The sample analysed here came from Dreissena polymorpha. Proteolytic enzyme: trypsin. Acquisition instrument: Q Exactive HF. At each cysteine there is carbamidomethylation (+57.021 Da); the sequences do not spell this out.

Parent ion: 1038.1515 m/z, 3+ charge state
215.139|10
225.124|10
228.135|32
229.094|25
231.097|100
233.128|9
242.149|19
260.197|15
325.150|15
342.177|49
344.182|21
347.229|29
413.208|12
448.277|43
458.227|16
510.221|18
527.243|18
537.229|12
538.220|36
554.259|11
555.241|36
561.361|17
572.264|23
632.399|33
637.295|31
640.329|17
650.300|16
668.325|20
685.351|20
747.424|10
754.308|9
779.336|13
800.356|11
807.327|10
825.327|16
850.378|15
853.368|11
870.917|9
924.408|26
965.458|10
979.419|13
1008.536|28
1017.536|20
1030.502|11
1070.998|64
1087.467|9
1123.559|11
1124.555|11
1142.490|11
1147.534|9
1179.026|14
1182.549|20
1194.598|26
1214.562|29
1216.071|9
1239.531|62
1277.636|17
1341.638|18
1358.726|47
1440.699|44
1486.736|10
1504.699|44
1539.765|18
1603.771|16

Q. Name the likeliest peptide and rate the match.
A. TELNNIATDPDSTHVYM[+15.9949]ADNFDALTSLK, probability 99%

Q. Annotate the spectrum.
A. 215.14 = internal-LT; 228.14 = internal-LN; 229.09 = internal-NN; 231.10 = b2; 260.20 = y2; 342.18 = internal-LNN; 344.18 = b3; 347.23 = y3; 448.28 = y4; 458.23 = b4; 554.26 = b5-18; 555.24 = b5-17; 561.36 = y5; 572.26 = b5; 632.40 = y6; 637.30 = internal-PDSTHV; 668.33 = b6-17; 685.35 = b6; 747.42 = y7; 870.92 = y15(2+); 1008.54 = y9; 1071.00 = y19(2+); 1123.56 = y10; 1124.56 = y10 M+1; 1179.03 = y21(2+); 1182.55 = y22-64(2+); 1194.60 = y11; 1214.56 = y22(2+); 1277.64 = y12-64; 1341.64 = y12; 1440.70 = y13-64; 1504.70 = y13; 1539.77 = y14-64; 1603.77 = y14